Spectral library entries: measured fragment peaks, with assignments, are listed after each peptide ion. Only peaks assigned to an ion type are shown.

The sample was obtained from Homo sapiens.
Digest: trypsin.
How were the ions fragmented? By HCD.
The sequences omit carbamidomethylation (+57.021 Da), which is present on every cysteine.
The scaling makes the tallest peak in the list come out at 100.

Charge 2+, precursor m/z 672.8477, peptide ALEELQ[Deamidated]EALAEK
129.10	15	y1-H2O
130.09	4	y1-NH3
147.11	7	y1
157.13	100	a2
185.13	43	b2
314.17	9	b3
330.13	7	int Q[Deamidated]EA
347.19	33	y3
372.17	9	int LEE
443.21	13	b4
460.28	11	y4
531.31	12	y5
660.35	13	y6
789.39	32	y7
902.48	31	y8
1031.53	10	y9
Match probability: 0.99

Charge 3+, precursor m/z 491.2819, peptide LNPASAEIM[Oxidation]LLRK
129.10	58	y1-H2O
130.09	16	y1-NH3
211.11	100	b2-NH3
228.13	98	b2
238.12	13	int PAS-H2O
256.13	18	int PAS
303.21	17	y2
415.57	60	y11³⁺
506.81	22	y9-CH4SO²⁺
529.38	44	y4
538.81	18	y9²⁺
574.33	17	y10²⁺
574.83	21	y10²⁺ isotope
590.86	32	y11-CH4SO²⁺
612.42	19	y5-CH4SO
622.85	78	y11²⁺
676.41	26	y5
725.51	23	y6-CH4SO
1076.61	22	y9
Match probability: 0.99

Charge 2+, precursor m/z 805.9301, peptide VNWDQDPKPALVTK
130.08	7	y1-NH3
147.11	14	y1
159.09	39	W immonium
186.12	7	a2
197.09	11	b2-NH3
214.12	42	b2
226.15	27	int PK
230.15	12	y2-H2O
244.09	7	int DQ
248.16	50	y2
273.13	15	int NW-CO
282.18	19	int PAL
301.13	17	int NW
302.11	11	int WD
341.18	7	int DPK
347.23	17	y3
359.12	8	int DQD
381.25	19	int PALV
383.17	5	b3-NH3
400.20	10	b3
416.15	8	int NWD
430.17	5	int WDQ
460.31	7	y4
498.20	5	b4-NH3
507.33	19	int PKPAL
515.22	9	b4
545.20	18	int WDQD
548.82	5	y10²⁺
606.40	34	int PKPALV
610.39	5	y6-H2O
628.40	63	y6
699.37	8	y12²⁺
741.28	5	b6-NH3
756.40	7	y13²⁺
756.49	7	y7
758.31	10	b6
835.54	7	y8-H2O
853.55	100	y8
968.58	10	y9
1079.61	9	y10-NH3
1096.64	6	y10
1211.66	19	y11
1397.73	7	y12
Match probability: 0.99